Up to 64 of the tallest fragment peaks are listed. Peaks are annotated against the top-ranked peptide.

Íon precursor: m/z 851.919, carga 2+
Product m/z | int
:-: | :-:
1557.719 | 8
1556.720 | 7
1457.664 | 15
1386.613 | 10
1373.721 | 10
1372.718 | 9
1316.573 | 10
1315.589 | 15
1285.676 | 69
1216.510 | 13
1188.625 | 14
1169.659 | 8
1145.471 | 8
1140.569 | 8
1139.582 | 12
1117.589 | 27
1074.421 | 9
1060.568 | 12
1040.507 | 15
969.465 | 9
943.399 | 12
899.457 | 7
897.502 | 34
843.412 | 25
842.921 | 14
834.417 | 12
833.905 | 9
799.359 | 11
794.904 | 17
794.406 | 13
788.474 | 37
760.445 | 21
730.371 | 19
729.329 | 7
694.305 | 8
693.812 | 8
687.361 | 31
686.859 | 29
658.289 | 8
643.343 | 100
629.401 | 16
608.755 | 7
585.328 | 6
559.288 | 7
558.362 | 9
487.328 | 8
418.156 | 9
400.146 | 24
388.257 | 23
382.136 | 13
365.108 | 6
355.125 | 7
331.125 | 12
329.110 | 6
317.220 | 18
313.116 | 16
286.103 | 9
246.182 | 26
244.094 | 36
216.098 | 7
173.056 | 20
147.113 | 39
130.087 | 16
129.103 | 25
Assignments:
m/z 147.113: y1 +K
m/z 246.182: y2 +V
m/z 317.220: y3 +A
m/z 388.257: y4 +A
m/z 487.328: y5 +V
m/z 558.362: y6 +A
m/z 629.401: y7 +A
m/z 760.445: y8 +M
m/z 897.502: y9 +H
m/z 1060.568: y10 +Y
m/z 1117.589: y11 +G
m/z 1188.625: y12 +A
m/z 1285.676: y13 +P
m/z 643.343: y13++
m/z 1372.718: y14 +S
m/z 686.859: y14++
m/z 730.371: y15++ +S
m/z 794.406: y17++ +GA
m/z 173.056: b2 +DG
m/z 244.094: b3 +A
m/z 331.125: b4 +S
m/z 418.156: b5 +S
m/z 943.399: b10
m/z 1074.421: b11 +M
m/z 1145.471: b12 +A
m/z 1216.510: b13 +A
m/z 608.755: b13++
m/z 1315.589: b14 +V
m/z 658.289: b14++
m/z 1386.613: b15 +A
m/z 693.812: b15++
m/z 1457.664: b16 +A
m/z 729.329: b16++
m/z 1556.720: b17 +V
m/z 129.103: y1-H2O
m/z 130.087: y1-NH3
m/z 313.116: b4-H2O
m/z 400.146: b5-H2O
m/z 216.098: a3
m/z 842.921: parent-H2O++
m/z 843.412: parent-NH3++
m/z 687.361: y14++ isotope
m/z 794.904: y17++ isotope
m/z 1373.721: y14 isotope
m/z 1557.719: b17 isotope
Proposed sequence: DGASSPAGYHMAAVAAVK, confident
Modified residues: none; Calculated monoisotopic mass: 1701.8145 Da; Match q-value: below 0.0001; Organism: Nitratidesulfovibrio vulgaris

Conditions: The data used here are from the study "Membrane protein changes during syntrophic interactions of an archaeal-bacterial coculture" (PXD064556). Species in the dataset: Nitratidesulfovibrio vulgaris str. Hildenborough and Methanococcus maripaludis S2. Conditions of this sample: material: whole cells; medium: CCMA medium, anaerobic, 37 °C; time: stationary phase. The digesting enzyme was trypsin. Data were collected with HCD fragmentation on Orbitrap Exploris 480.